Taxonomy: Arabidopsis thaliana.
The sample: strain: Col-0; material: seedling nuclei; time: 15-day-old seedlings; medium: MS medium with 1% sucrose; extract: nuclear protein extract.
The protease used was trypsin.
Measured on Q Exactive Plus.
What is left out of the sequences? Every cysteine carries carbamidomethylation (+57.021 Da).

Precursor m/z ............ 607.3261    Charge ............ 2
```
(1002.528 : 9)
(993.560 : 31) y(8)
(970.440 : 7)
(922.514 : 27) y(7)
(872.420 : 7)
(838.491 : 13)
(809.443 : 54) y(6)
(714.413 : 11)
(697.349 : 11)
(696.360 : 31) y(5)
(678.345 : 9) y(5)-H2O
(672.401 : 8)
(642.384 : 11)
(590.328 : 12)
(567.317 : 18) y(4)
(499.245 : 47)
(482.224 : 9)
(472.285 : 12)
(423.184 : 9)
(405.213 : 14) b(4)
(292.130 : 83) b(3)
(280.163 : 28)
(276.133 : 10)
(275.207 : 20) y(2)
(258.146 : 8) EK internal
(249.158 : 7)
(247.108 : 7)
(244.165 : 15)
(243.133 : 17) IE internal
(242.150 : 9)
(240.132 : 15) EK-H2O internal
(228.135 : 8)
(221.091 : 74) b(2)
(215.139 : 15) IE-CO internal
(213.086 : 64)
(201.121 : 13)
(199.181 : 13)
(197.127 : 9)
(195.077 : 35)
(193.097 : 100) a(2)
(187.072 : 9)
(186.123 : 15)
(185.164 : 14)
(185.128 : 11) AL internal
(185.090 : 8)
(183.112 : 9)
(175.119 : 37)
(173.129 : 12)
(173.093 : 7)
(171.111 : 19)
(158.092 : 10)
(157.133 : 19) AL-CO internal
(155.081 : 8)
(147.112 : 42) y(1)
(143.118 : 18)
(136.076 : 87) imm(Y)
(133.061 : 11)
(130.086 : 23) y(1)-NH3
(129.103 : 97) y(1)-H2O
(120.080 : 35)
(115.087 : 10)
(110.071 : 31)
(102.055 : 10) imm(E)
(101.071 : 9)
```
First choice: GYALIEYEKK
Chance of being right: 99%
Error: -1.1 ppm; Intensity explained: 56%; Protein's organism: Arabidopsis thaliana; Observed mass: 1212.638 Da; Residues whose order the peaks leave open: G1-Y2, Y7-E8